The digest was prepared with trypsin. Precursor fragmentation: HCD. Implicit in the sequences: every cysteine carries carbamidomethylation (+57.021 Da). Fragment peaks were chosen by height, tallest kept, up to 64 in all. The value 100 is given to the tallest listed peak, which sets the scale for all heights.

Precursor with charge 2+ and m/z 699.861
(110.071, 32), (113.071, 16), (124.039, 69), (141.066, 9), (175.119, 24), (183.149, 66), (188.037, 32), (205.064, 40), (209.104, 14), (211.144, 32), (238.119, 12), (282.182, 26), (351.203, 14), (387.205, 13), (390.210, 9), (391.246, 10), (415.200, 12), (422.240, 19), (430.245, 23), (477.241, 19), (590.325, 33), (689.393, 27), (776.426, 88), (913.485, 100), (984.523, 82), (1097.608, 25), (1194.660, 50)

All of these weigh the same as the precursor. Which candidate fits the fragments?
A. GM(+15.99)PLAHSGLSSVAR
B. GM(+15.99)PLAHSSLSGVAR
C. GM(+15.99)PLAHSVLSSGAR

GM(+15.99)PLAHSVLSSGAR, labeled C. Ion types: b and y; matched: 9 for A, 9 for B and 12 for C.

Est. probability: 99%
Peaks accounted for:
* 110.071 = Imm-H
* 141.066 = b2-CH4SO
* 175.119 = y1
* 183.149 = int(PL-CO)
* 205.064 = b2
* 209.104 = int(AH)
* 211.144 = int(PL)
* 238.119 = b3-CH4SO
* 282.182 = int(PLA)
* 351.203 = b4-CH4SO
* 387.205 = a4
* 390.210 = y4
* 415.200 = b4
* 422.240 = b5-CH4SO
* 477.241 = y5
* 590.325 = y6
* 689.393 = y7
* 776.426 = y8
* 913.485 = y9
* 984.523 = y10
* 1097.608 = y11
* 1194.660 = y12